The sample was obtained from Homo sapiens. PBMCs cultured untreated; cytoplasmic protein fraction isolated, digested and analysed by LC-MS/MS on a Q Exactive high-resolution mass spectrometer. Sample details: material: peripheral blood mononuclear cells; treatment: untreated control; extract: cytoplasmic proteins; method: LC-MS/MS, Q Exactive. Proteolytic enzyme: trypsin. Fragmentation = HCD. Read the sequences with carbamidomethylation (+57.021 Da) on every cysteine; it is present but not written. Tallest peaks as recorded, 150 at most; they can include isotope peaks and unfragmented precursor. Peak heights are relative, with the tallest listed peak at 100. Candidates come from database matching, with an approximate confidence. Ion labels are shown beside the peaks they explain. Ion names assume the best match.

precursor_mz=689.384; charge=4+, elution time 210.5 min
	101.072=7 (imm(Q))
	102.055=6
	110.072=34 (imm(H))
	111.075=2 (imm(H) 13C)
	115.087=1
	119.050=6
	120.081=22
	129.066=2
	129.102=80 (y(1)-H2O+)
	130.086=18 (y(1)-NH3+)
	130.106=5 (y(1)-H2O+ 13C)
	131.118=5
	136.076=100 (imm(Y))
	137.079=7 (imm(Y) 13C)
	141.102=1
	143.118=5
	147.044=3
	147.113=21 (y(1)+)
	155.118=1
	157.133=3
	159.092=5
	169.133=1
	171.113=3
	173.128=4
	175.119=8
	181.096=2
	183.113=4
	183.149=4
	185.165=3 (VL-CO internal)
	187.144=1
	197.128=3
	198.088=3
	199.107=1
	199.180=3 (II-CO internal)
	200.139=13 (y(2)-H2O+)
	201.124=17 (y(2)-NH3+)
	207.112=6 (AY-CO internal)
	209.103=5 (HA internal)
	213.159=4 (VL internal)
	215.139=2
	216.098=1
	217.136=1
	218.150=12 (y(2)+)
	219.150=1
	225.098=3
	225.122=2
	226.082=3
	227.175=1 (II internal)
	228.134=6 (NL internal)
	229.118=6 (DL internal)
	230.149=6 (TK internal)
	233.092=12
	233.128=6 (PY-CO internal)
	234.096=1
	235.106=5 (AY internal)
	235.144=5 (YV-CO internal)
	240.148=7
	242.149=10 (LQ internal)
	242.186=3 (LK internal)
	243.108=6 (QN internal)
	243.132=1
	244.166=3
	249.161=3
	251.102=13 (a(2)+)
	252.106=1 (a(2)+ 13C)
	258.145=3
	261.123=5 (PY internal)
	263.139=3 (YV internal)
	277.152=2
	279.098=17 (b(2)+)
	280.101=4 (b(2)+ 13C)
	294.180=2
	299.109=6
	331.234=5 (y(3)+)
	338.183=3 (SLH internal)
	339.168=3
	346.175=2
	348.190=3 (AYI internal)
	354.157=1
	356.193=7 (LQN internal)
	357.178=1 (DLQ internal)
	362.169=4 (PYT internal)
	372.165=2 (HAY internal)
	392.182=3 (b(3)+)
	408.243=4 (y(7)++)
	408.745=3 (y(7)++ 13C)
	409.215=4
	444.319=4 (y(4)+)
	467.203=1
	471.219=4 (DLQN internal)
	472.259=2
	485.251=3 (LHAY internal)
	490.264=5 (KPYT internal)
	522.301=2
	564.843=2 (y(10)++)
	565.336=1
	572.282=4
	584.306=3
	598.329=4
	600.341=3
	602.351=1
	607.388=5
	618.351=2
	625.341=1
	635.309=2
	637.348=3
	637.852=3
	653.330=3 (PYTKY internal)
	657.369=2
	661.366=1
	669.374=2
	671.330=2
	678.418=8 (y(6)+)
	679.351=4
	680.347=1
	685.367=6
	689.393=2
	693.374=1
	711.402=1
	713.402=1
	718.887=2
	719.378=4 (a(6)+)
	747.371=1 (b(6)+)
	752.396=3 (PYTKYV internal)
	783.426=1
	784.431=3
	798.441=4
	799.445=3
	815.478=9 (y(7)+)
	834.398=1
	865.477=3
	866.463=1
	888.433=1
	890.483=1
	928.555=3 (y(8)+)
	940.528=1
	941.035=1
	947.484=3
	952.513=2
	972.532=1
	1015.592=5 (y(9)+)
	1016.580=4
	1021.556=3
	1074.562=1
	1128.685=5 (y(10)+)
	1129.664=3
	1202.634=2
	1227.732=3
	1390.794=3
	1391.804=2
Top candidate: YDLQNLKPYTKYVLSLHAYIIAK, 99%
PTMs: none | Matched intensity: 66% | Protein's organism: Homo sapiens | Neutral mass: 2753.507 Da | Stretches of unproven order: Y1-D2, Q4-L6, K7-V13, A18-Y19